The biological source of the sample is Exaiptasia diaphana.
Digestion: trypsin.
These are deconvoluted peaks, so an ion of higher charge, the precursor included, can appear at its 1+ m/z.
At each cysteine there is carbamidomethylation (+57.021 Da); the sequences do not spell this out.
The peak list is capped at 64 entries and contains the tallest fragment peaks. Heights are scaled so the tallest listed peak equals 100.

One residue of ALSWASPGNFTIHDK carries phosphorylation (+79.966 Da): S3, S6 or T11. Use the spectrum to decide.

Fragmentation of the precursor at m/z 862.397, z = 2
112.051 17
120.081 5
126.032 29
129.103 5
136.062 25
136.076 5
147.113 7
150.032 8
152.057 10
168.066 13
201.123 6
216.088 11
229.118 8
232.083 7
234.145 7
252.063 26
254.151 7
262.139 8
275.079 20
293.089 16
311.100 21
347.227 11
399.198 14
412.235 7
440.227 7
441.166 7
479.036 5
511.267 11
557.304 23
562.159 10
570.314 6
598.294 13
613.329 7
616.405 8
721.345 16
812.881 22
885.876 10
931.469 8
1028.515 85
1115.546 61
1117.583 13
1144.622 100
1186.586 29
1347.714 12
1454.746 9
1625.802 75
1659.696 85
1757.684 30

Take y10 at 1115.546 and y11 at 1186.586: this evidence fits S3 and not S6. The evidence from y9 at 1028.515, y10 at 1115.546 and y11 at 1186.586 fits S3 and not T11. The modification resides on S3; written in full, ALS(+79.97)WASPGNFTIHDK.

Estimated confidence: 0.99
Marked peaks: imm(F) (120.08), y1-H2O (129.10), y1 (147.11), b3-H3PO4 (254.15), y2 (262.14), y3 (399.20), b4-H3PO4 (440.23), b5-H3PO4 (511.27), b6-H3PO4 (598.29), y5 (613.33), y13-H3PO4^2 (721.35), y8 (931.47), y9 (1028.52), y10 (1115.55), y11 (1186.59)